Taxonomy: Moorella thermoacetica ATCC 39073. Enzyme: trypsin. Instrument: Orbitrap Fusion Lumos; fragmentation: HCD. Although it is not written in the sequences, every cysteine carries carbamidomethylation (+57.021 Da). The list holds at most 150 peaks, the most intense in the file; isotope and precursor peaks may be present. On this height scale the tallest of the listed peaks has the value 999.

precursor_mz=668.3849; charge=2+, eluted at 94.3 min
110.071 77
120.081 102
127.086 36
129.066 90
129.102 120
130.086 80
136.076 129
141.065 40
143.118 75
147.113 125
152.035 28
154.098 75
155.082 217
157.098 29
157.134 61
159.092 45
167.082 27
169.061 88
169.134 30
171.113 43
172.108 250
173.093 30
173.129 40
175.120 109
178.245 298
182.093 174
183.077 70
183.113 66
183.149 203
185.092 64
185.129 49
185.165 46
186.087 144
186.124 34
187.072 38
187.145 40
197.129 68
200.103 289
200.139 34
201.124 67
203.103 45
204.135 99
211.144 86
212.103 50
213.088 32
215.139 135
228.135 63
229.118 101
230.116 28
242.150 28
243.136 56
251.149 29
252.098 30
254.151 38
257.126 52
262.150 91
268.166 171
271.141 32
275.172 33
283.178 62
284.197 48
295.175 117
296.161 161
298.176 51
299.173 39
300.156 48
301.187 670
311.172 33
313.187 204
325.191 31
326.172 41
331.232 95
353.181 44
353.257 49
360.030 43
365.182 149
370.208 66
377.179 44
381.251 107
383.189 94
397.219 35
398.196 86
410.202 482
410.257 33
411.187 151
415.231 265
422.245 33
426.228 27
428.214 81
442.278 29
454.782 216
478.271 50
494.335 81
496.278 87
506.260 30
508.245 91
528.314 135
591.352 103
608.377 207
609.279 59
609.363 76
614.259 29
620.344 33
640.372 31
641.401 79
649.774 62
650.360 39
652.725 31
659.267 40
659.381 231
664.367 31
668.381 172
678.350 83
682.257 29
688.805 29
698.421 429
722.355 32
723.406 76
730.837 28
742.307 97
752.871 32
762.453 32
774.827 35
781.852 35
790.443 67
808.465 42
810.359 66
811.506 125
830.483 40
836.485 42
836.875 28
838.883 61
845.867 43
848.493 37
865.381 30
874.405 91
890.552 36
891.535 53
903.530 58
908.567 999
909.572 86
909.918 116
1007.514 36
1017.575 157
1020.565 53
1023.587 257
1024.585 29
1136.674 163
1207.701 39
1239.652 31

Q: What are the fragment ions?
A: y1 +K 147.11, y2 +G 204.14, y3 +P 301.19, y4 +N 415.23, y5 +L 528.31, y6 +L 641.40, y7 +G 698.42, y8 +L 811.51, y9^2 +P 454.78, y10 +D 1023.59, y11 +L 1136.67, y12 +A 1207.70, b2 +QA 200.10, b3 +L 313.19, b4 +D 428.21, b8 808.47, y1-18 129.10, y1-17 130.09, y2-18 186.12, y3-18 283.18, y4-18 397.22, y9-17 891.54, b2-18 182.09, b2-17 183.08, b3-18 295.18, b3-17 296.16, b4-18 410.20, b4-17 411.19, b5-17 508.25, b6-18 620.34, b7-17 678.35, b8-18 790.44, b9-18 903.53, b10-18 1017.58, a2 172.11, p-18^2 659.38, int. PG-28 127.09, int. LG-28 143.12, int. PG 155.08, int. AL-28 157.13, int. LG 171.11, int. PL-28 183.15, int. DP-28 185.09, int. AL 185.13, int. LN-28 200.14, int. LD-28 201.12, int. PL 211.14, int. NP 212.10, int. DP 213.09, int. LN 228.14, int. LD 229.12, int. PLG 268.17, int. LGL 284.20, int. ALD 300.16, int. LDP 326.17, int. PLGL 381.25, int. PLGLL 494.34, int. PLGLLN 608.38, y10 iso1 1024.59

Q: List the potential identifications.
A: QALDPLGLLNPGK
Confidence in the match: confident

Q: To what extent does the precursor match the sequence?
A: Taking 668.3852 as the calculated m/z, the error equals -0.4 ppm.

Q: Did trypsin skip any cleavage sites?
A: No, none.

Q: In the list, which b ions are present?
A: b2, b3, b4 and b8.